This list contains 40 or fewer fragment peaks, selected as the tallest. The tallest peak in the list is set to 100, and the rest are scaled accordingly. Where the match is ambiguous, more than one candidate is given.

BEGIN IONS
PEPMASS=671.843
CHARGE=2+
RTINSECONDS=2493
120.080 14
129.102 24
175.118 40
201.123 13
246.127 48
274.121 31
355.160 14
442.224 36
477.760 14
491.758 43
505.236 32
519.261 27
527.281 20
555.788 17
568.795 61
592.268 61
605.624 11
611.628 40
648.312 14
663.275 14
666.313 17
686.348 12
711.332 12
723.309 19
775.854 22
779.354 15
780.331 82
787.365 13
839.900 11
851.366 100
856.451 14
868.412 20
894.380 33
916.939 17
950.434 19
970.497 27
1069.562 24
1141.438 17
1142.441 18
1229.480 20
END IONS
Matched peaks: 129.102 = y1-H2O; 246.127 = a2; 274.121 = b2; 686.348 = y6; 856.451 = y8; 970.497 = y9; 1069.562 = y10
Interpretation: C[Carbamidomethyl]LVNGLSLDHSK [highly likely]
Modifications: carbamidomethylation on C1
Calculated monoisotopic mass: 1341.6711 Da
Matched intensity: 16%
Backbone bonds with an ion: 4 of 11
Protein match: Amyloid beta precursor protein binding family B member 1 (APBB1, O00213)
Neutral mass: 1341.671 Da
Stretches of unproven order: C1-L2, G5-L6, S7-K12

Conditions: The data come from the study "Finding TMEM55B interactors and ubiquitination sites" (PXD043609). Taxonomy: Homo sapiens. Adenovirus-expressed TMEM55B-WT-GFP or P66A-GFP in U2OS cells, ±300 µM NaAsO2 for 2 h; GFP-Trap immunoprecipitation, SDS-PAGE gel bands, TCEP/chloroacetamide, chymotrypsin digestion; nanoLC (Ultimate 3000) on Orbitrap Fusion Lumos; Mascot/Proteome Discoverer label-free AUC. Recorded for this sample: strain: U2OS; material: cells; genotype: overexpression of TMEM55B-GFP; extract: GFP immunoprecipitation, gel bands. The instrument in this experiment was Orbitrap Fusion Lumos; ions were fragmented by HCD.